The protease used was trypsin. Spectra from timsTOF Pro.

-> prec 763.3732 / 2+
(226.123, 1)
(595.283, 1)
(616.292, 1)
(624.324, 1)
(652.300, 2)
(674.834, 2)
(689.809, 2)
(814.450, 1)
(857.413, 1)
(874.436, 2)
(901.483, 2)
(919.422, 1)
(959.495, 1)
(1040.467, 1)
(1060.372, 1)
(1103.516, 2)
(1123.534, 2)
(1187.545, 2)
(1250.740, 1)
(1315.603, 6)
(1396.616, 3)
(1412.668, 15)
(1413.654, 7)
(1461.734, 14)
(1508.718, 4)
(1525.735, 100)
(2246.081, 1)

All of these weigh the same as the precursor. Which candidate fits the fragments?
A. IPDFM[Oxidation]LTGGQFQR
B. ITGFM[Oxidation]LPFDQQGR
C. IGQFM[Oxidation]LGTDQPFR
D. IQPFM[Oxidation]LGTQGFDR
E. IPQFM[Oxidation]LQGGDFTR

IPQFM[Oxidation]LQGGDFTR, labeled E.

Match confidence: 99%
Fragment ions: 595.28 [y5], 652.30 [y6], 857.41 [b7-NH3], 874.44 [b7], 1040.47 [y9], 1103.52 [b10], 1187.55 [y10], 1315.60 [y11], 1412.67 [y12], 1525.74 [p]